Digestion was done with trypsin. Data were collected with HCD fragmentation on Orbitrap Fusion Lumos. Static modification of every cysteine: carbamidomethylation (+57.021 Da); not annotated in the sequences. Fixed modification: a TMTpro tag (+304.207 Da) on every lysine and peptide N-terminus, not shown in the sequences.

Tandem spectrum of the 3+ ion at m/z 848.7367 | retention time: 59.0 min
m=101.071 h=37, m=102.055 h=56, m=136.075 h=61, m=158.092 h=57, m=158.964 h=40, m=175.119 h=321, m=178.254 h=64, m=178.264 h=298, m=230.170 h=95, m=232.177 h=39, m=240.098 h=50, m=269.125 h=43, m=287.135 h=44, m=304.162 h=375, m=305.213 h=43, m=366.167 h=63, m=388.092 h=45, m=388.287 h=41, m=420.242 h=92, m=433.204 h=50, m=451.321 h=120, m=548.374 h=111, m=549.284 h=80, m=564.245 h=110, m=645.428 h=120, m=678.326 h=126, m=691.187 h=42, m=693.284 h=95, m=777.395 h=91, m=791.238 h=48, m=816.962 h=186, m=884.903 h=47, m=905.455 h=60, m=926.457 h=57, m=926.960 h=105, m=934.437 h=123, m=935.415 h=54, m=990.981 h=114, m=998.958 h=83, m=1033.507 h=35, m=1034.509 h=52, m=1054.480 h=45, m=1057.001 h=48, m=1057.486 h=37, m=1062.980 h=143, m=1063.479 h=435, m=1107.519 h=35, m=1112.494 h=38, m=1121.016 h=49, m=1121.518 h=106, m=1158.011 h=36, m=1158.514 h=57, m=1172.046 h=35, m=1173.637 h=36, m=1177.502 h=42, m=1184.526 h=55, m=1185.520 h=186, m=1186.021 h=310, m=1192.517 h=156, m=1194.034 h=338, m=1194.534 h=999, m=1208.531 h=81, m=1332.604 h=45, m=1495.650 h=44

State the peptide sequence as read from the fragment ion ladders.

Neutral precursor mass: 2543.188 Da, from m/z 848.7367 at charge 3+.

Take water plus a proton (19.018) as the start and read the y series from the C-terminus:
y1 175.119: +156.101 = R
y2 304.162: +129.043 = E
y3 433.204: +129.042 = E
y4 564.245: +131.041 = M
y5 693.284: +129.039 = E
y7 935.415: +242.131 = perhaps E + L/I (order unknown)
y8 1063.479: +128.064 = Q
y9 1192.517: +129.038 = E
Whole peptide (MH+) minus the last y ion: 1351.68 = a gap of unknown composition

b ions in order from the N-terminus, measured from a proton (1.007):
b1 420.242: +419.235 = D with the terminal +304.21
b2 549.284: +129.042 = E
b3 678.326: +129.042 = E
b4 777.395: +99.069 = V
b5 905.455: +128.060 = Q
b6 1033.507: +128.052 = Q

The complement of y 1192.517 lies 319.18 from b 1033.507: perhaps R + Y (order unknown)

Combined: DEEVQQ<319.18>EQ<242.131>EMEER. These steps give only the mass of each gap.

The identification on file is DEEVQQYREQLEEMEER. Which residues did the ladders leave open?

- YR: calculated 319.164, observed 319.18
- LE: calculated 242.127, observed 242.131
Its calculated mass is 2543.177 Da, and the precursor gives 2543.188.

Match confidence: secure
Fragment matches:
- 101.071: imm. Q
- 102.055: imm. E
- 136.075: imm. Y
- 158.092: y1-NH3
- 175.119: y1
- 287.135: y2-NH3
- 304.162: y2
- 305.213: whole tag
- 420.242: b1
- 433.204: y3
- 549.284: b2
- 564.245: y4
- 678.326: b3
- 693.284: y5
- 777.395: b4
- 905.455: b5
- 926.457: b12²⁺
- 926.960: b12²⁺+i
- 935.415: y7
- 990.981: b13²⁺
- 1033.507: b6
- 1062.980: y16²⁺
- 1063.479: y8
- 1121.016: b15²⁺
- 1121.518: b15²⁺+i
- 1192.517: y9